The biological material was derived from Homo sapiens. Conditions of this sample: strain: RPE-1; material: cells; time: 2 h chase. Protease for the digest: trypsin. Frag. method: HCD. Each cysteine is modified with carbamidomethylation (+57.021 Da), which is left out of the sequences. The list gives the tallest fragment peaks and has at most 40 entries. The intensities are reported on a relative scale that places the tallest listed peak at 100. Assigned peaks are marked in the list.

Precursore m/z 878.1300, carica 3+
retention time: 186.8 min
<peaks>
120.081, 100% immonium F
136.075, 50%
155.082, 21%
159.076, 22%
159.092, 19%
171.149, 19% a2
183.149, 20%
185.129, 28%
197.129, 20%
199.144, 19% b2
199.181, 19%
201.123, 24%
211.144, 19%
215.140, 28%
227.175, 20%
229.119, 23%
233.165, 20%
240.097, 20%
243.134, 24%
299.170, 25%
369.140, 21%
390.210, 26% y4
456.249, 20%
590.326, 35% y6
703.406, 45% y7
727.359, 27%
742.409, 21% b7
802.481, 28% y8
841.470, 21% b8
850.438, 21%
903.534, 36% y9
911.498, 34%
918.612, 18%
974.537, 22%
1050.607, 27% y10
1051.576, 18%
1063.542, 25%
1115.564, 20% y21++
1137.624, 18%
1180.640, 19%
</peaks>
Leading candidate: VVFGPELVSLGPEEQ[Deamidated]FTVLSLSAGR
Conf.: low, 60%
Other candidates: VVFGPELVSLGPEEQFTVLSLSAGR selected as M+1 (very low, 30%)
Taxon: Homo sapiens
Neutral mass: 2631.368 Da